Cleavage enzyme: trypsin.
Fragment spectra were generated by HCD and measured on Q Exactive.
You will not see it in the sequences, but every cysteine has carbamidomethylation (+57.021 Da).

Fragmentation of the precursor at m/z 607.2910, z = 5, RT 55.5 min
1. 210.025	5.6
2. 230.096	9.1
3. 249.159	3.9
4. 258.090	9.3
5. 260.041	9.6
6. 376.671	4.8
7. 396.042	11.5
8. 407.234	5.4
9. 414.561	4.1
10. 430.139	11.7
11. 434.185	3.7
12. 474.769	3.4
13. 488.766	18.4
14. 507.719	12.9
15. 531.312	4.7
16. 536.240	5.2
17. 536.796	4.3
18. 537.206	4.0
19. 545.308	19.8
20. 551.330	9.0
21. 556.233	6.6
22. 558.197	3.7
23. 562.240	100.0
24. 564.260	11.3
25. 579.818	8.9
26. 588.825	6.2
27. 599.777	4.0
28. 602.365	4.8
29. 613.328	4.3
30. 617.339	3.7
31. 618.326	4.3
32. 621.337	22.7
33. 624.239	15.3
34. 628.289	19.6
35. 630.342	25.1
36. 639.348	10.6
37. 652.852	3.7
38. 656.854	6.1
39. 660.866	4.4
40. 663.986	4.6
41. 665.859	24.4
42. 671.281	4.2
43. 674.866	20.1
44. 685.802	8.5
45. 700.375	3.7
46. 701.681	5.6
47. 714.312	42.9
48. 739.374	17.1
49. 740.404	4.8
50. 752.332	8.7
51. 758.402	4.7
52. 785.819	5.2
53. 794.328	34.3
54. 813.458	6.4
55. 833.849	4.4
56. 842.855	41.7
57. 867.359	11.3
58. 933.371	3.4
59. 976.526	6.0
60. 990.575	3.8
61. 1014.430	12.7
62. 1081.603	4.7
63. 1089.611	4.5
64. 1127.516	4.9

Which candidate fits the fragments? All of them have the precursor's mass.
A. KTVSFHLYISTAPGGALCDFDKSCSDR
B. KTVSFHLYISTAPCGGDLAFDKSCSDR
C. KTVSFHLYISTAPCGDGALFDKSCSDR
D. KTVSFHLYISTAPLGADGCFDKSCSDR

C fits best. b and y ion matches: 21 for A, 24 for B, 27 for C and 21 for D.

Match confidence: confident
Matched peaks:
230.096,int(PC-CO)
258.090,int(PC)
376.671,y6++
407.234,b7++
430.139,int(PCGD)
434.185,y7++
488.766,b8++
507.719,y8++
536.796,b9-NH3++
537.206,y4
545.308,b9++
558.197,int(PCGDGA)
562.240,y15+++
564.260,y9++
579.818,b10-H2O++
588.825,b10++
599.777,y10++
624.239,y5
628.289,y11++
630.342,b11-H2O++
639.348,b11++
665.859,b12-H2O++
674.866,b12++
685.802,y12++
700.375,b6
714.312,y13++
752.332,y6
785.819,y14-NH3++
794.328,y14++
813.458,b7
833.849,y15-H2O++
842.855,y15++
867.359,y7
976.526,b8
1014.430,y8
1089.611,b9
1127.516,y9